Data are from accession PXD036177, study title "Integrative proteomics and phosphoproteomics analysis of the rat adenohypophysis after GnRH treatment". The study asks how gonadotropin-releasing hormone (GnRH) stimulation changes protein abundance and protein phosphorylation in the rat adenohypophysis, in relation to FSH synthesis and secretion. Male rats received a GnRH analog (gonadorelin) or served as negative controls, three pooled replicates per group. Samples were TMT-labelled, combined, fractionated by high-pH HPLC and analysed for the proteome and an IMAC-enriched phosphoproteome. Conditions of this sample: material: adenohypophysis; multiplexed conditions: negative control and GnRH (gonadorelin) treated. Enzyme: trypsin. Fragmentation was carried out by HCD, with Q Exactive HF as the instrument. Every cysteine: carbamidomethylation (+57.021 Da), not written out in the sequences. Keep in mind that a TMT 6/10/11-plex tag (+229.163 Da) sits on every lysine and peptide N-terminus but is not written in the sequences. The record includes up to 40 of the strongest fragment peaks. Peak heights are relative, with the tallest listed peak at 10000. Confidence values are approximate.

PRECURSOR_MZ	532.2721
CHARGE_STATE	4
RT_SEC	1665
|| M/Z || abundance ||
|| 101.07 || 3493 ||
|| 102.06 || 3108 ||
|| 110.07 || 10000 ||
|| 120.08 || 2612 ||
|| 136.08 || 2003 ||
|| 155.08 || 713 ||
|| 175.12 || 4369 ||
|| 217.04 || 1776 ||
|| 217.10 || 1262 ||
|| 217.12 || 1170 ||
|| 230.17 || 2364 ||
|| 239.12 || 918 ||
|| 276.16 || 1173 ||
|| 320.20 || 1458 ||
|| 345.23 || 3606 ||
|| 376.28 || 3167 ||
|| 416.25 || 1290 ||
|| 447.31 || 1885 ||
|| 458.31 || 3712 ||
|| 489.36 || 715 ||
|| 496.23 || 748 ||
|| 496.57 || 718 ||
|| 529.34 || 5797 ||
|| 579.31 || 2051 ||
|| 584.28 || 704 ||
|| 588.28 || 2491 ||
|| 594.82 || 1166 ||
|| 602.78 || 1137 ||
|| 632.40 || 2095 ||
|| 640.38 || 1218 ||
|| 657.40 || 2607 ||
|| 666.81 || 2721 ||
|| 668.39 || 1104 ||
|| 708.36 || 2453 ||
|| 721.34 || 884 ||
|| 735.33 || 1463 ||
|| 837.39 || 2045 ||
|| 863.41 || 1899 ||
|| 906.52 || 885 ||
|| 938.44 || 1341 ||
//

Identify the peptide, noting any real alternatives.
WYEETHEQHQALGIR (99%)

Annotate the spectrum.
175.12 y1+, 345.23 y3+, 458.31 y4+, 529.34 y5+, 657.40 y6+, 594.82 y10++, 416.25 b1+, 579.31 b2+, 708.36 b3+, 837.39 b4+, 938.44 b5+, 602.78 b7++, 666.81 b8++, 735.33 b9++, 640.38 y6-NH3+, 239.12 int. TH, 101.07 immonium Q, 102.06 immonium E, 110.07 immonium H, 136.08 immonium Y, 230.17 whole tag

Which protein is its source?
Microtubule-associated protein 1S (Map1s, P0C5W1), residues 936 to 950.

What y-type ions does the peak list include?
y1, y3, y4, y5, y6 and y10.